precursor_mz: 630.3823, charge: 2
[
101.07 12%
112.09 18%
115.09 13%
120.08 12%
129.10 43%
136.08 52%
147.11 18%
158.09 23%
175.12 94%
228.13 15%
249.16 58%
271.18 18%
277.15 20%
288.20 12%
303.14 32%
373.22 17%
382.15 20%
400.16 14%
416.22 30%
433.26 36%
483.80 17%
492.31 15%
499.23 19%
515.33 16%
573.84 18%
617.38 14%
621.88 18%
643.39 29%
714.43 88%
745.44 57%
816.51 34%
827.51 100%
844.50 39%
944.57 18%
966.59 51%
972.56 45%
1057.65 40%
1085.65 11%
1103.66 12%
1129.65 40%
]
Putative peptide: IYRIAQVQIR (firm)
Mods: none
Precursor error: -0.7 ppm
Intensity explained: 81%
Order not shown by the fragments: none
Annotated peaks: immonium Q (101.07) | immonium R-NH3 (112.09) | immonium Y (136.08) | y1-NH3 (158.09) | y1 (175.12) | int QV (228.13) | a2 (249.16) | y2-NH3 (271.18) | b2 (277.15) | y2 (288.20) | b6²⁺ (373.22) | b3 (433.26) | y8-NH3²⁺ (483.80) | y8²⁺ (492.31) | y4 (515.33) | y9²⁺ (573.84) | b5 (617.38) | y5 (643.39) | y6 (714.43) | b6 (745.44) | a7 (816.51) | y7 (827.51) | b7 (844.50) | a8 (944.57) | y8-NH3 (966.59) | b8 (972.56) | a9 (1057.65) | b9 (1085.65) | y9-NH3 (1129.65)

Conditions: Conditions of this sample: run type: standard. Which fragmentation method? HCD. Origin: chemical peptide synthesis.